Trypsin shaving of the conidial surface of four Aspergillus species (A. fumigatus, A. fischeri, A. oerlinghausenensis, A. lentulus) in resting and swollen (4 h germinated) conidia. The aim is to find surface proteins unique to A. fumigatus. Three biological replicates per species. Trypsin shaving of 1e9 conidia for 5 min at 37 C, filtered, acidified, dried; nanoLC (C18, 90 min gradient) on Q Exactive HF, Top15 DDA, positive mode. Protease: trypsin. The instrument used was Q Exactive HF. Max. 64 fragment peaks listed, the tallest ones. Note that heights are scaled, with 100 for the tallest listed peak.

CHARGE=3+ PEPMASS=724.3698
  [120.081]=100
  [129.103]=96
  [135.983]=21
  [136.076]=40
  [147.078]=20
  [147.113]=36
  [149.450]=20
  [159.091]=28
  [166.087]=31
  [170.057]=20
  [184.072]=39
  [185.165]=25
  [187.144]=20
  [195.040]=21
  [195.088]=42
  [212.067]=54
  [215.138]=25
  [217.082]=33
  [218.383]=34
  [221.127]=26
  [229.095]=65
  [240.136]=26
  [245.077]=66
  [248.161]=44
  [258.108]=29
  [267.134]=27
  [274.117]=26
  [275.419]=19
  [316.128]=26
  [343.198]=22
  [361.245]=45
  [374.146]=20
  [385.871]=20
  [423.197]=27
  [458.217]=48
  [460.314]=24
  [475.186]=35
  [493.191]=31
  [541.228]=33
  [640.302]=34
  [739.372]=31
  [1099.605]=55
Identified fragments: 129.103 -> y1-H2O, 147.113 -> y1, 159.091 -> immonium W, 212.067 -> b2-NH3, 229.095 -> b2, 248.161 -> y2, 316.128 -> b3, 343.198 -> internal-VKD, 361.245 -> y3, 460.314 -> y4, 541.228 -> internal-PGEQE, 1099.605 -> y10
Best candidate: NNSWEVKDVPGEQEVVLTK (90%)
Chemical formula: C95H151N25O33 | Explained intensity: 36% | Backbone bonds with an ion: 7 of 18 | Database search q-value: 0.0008 | Precursor neutral mass: 2170.088 Da | Cleavage: one end was not made by the enzyme